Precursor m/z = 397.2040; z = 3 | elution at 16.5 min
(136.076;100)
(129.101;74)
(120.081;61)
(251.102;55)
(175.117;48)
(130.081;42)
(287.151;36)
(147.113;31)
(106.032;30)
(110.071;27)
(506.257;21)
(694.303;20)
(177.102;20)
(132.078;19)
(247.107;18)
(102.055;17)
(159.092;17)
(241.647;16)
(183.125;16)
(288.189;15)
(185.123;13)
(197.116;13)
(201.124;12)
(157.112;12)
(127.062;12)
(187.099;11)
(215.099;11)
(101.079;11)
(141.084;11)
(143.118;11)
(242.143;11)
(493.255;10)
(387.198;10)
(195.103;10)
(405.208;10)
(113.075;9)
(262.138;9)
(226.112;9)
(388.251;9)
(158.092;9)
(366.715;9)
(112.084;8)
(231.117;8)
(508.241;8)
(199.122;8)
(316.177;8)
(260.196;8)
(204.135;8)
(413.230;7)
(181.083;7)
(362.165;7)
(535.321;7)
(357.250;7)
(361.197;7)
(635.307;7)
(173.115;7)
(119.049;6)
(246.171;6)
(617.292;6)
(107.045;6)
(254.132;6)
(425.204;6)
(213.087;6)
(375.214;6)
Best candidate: [Carbamidomethyl]-FRPPETTER
Conf.: 80%
Could also be: nothing close
Marked peaks: immonium E at 102.055 | immonium F at 120.081 | y1-NH3 at 158.092 | y1 at 175.117 | a1 at 177.102 | b2 at 361.197 | y3-H2O at 387.198 | y3 at 405.208 | internal-PPET at 425.204 | y8²⁺ at 493.255 | y4 at 506.257 | b8²⁺ at 508.241 | y5-H2O at 617.292 | y5 at 635.307

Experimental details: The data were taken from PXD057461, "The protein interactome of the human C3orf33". The sample is from Homo sapiens. Experimental condition: strain: U2OS; material: cells; genotype: stable expression of 3xFlag-tagged C3orf33; treatment: anti-Flag affinity purification; medium: DMEM high glucose with 10% FBS; extract: anti-Flag bead eluate (3xFlag peptide competition). Proteins were subjected to digestion with trypsin. Source instrument: Q Exactive.